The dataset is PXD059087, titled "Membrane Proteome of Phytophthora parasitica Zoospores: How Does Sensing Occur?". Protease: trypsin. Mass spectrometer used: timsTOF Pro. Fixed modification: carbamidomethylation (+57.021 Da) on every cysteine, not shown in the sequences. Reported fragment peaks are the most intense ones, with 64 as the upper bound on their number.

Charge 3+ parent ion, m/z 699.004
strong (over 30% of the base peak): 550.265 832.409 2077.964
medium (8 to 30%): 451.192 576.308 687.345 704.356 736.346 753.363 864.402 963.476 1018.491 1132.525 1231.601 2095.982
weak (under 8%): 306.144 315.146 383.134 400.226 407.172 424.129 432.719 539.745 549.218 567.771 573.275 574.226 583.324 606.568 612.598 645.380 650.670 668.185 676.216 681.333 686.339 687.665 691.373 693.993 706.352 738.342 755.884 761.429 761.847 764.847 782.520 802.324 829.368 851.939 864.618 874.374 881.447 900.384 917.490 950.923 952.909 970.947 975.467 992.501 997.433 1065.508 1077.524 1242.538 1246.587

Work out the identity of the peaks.
| m/z | ion |
|---|---|
| 704.356 | y6 |
| 832.409 | y7 |
| 1018.491 | y8 |
| 1132.525 | y9 |
| 1231.601 | y10 |
| 451.192 | b4 |
| 550.265 | b5 |
| 736.346 | b6 |
| 864.402 | b7 |
| 963.476 | b8 |
| 1077.524 | b9 |
| 686.339 | y6-H2O |
| 970.947 | y16-NH3^2 |
| 1246.587 | b10-NH3 |
| 874.374 | b14-NH3^2 |
| 315.146 | int. WQ |

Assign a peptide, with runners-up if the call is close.
HTDPVWQVNWQEEDLAK (99%)

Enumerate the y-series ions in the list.
y6, y7, y8, y9 and y10.

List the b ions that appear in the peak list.
b4, b5, b6, b7, b8 and b9.

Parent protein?
Uncharacterized protein (L917_15235, W2KIY7), residues 461 to 477; the same sequence is also encoded elsewhere (other genes: 3).